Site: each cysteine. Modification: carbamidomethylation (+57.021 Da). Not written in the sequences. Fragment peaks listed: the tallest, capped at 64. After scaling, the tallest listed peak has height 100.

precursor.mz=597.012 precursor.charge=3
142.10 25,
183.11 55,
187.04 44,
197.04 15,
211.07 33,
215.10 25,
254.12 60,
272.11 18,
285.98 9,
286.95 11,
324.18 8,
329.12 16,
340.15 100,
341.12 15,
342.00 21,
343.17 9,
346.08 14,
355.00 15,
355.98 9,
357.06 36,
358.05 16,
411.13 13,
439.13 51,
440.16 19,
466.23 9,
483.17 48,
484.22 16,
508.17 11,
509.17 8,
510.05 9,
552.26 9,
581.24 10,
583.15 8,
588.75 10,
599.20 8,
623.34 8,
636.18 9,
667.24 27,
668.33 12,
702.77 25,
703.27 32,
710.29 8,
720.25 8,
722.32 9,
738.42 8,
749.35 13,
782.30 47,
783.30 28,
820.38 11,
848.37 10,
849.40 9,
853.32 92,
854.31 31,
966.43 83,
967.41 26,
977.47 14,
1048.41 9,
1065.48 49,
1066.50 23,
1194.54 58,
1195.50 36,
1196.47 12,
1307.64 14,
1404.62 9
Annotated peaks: 346.08 -> y3, 483.17 -> y4, 667.24 -> y6, 782.30 -> y7, 853.32 -> y8, 966.43 -> y9, 1065.48 -> y10, 1194.54 -> y11, 1307.64 -> y12, 1404.62 -> y13, 703.27 -> y13^2, 215.10 -> b2, 272.11 -> b3, 722.32 -> b14^2, 329.12 -> y3-NH3, 466.23 -> y4-NH3, 197.04 -> b2-H2O, 254.12 -> b3-H2O, 187.04 -> a2, 484.22 -> y4 isotope, 668.33 -> y6 isotope, 783.30 -> y7 isotope, 854.31 -> y8 isotope, 967.41 -> y9 isotope, 1066.50 -> y10 isotope, 1195.50 -> y11 isotope
Candidate peptides:
#1 ITGLPIEVIADAIHQAK (very high)
Modifications: none | Matched intensity: 56% | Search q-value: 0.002 | Observed mass: 1788.014 Da

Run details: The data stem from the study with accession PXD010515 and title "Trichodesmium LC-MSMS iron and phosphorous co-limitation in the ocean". The biological source of the sample is Trichodesmium erythraeum IMS101. Experimental condition: strain: IMS101. The enzyme used for digestion was trypsin. MS used: Orbitrap Fusion. Low-resolution MS/MS; allow 0.5 m/z on fragment masses.